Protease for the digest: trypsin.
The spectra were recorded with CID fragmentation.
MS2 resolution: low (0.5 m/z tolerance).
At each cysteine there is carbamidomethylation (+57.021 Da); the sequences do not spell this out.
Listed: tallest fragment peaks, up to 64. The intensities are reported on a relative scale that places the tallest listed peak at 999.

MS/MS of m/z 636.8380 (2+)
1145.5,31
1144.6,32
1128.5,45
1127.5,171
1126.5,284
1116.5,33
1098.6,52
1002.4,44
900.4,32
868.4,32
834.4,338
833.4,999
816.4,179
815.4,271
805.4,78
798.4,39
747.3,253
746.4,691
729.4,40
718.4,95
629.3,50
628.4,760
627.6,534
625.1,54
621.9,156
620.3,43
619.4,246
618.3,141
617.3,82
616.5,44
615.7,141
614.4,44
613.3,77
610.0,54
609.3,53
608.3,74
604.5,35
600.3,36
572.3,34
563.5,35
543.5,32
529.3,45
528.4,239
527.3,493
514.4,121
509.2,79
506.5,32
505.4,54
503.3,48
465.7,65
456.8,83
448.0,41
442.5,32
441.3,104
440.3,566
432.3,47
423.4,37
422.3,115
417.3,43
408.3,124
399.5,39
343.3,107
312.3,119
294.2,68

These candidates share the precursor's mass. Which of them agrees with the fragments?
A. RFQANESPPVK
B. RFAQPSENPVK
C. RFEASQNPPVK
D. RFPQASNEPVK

Choice A, RFQANESPPVK. Totals of matched b and y ions: 14 for A, 11 for B, 9 for C and 8 for D.

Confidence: near certain
Fragment ions: [(833.4, "b7"), (746.4, "b6"), (440.3, "y4"), (627.6, "p-H2O++"), (527.3, "y5"), (834.4, "b7 isotope"), (1126.5, "b10"), (815.4, "b7-H2O"), (747.3, "b6 isotope"), (1127.5, "b10 isotope"), (514.4, "b9++"), (422.3, "y4-H2O"), (343.3, "y3"), (441.3, "y4 isotope"), (718.4, "a6"), (617.3, "b5"), (509.2, "y5-H2O"), (805.4, "a7"), (503.3, "b4"), (432.3, "b3"), (729.4, "b6-NH3"), (423.4, "y4-H2O isotope"), (600.3, "b5-NH3"), (1116.5, "y10")]